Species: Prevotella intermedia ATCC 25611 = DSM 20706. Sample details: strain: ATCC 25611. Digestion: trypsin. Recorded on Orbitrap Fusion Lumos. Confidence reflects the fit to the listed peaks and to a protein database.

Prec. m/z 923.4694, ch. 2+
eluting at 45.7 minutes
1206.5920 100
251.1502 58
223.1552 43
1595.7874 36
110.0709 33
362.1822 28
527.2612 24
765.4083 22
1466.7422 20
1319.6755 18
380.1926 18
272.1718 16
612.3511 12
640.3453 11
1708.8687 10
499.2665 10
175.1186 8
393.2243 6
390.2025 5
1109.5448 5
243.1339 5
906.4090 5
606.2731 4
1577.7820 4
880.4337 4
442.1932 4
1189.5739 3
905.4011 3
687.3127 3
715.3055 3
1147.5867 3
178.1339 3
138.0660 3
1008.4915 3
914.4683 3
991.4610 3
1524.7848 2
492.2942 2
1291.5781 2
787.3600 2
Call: HLEFLPTQDC(+57.02)LVAFR
Estimated probability: 99%
Elemental formula: C84H128N22O23S
Precursor mass error: -0.1 ppm
Intensity explained: 91%
Bonds covered: 12 of 14
Measured neutral mass: 1844.924 Da
Peak annotations:
1206.5920 100 <y_10>
251.1502 58 <b_2>
223.1552 43 <a_2>
1595.7874 36 <y_13>
110.0709 33 <immonium H>
362.1822 28 <b_3-H2O>
527.2612 24 <b_4>
765.4083 22 <y_6>
1466.7422 20 <y_12>
1319.6755 18 <y_11>
380.1926 18 <b_3>
272.1718 16 <n/a>
612.3511 12 <a_5>
640.3453 11 <b_5>
1708.8687 10 <y_14>
499.2665 10 <a_4>
175.1186 8 <y_1>
393.2243 6 <y_3>
390.2025 5 <internal LEF>
1109.5448 5 <y_9>
243.1339 5 <internal LE>
906.4090 5 <n/a>
606.2731 4 <n/a>
1577.7820 4 <y_13-H2O>
880.4337 4 <y_7>
442.1932 4 <internal PTQD>
1189.5739 3 <y_10-NH3>
905.4011 3 <n/a>
687.3127 3 <n/a>
715.3055 3 <internal PTQDC(+57.02)L>
1147.5867 3 <n/a>
178.1339 3 <n/a>
138.0660 3 <n/a>
1008.4915 3 <y_8>
914.4683 3 <precursor-H2O^2+>
991.4610 3 <y_8-NH3>
1524.7848 2 <n/a>
492.2942 2 <y_4>
1291.5781 2 <n/a>
787.3600 2 <n/a>